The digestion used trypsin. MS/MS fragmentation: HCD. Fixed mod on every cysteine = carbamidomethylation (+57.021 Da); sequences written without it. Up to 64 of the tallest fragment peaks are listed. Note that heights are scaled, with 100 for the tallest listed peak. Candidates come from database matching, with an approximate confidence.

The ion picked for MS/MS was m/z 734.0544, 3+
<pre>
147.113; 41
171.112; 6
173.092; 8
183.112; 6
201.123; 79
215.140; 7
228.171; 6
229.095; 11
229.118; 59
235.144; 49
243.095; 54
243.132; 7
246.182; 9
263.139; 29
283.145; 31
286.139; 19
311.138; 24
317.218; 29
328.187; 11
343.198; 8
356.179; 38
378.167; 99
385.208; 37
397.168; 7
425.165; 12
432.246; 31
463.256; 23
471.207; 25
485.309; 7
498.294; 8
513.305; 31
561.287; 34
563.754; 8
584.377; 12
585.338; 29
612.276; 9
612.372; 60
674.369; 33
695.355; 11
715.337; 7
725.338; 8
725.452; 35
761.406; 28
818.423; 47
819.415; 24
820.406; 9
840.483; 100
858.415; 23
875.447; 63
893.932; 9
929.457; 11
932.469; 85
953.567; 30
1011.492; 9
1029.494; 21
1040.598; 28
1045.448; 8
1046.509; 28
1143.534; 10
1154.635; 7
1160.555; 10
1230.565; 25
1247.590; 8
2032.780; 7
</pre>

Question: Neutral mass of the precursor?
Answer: Applying (m/z − 1.00728) × 3 yields 2199.141 Da.

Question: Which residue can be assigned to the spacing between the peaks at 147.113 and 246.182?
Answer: The difference is 99.069, which corresponds to valine (V), residue mass 99.068.

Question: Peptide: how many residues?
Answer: 22 residues long.

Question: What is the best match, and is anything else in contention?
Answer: KVDGLVLDLSNNGGGSLEDAVK [very strong, 99%]

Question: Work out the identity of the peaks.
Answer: 147.113 y1, 246.182 y2, 317.218 y3, 432.246 y4, 561.287 y5, 674.369 y6, 761.406 y7, 818.423 y8, 875.447 y9, 932.469 y10, 1046.509 y11, 1160.555 y12, 1247.590 y13, 228.171 b2, 343.198 b3, 513.305 b5, 612.372 b6, 725.452 b7, 840.483 b8, 953.567 b9, 1040.598 b10, 1154.635 b11, 858.415 y9-NH3, 1029.494 y11-NH3, 1143.534 y12-NH3, 1230.565 y13-NH3, 485.309 a5, 584.377 a6, 171.112 internal GL, 183.112 internal LS-H2O, 201.123 internal LS, 215.140 internal LE-CO, 229.095 internal NN, 229.118 internal LD, 243.132 internal LE, 286.139 internal DGL, 328.187 internal VLD, 385.208 internal VDGL

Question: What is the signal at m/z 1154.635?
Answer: Peak m/z 1154.635 -> b11: the first 11 residues (KVDGLVLDLSN), charge 1+.

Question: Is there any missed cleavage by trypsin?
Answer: The peptide has 1, after K1.

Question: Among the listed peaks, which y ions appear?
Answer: y1, y2, y3, y4, y5, y6, y7, y8, y9, y10, y11, y12 and y13.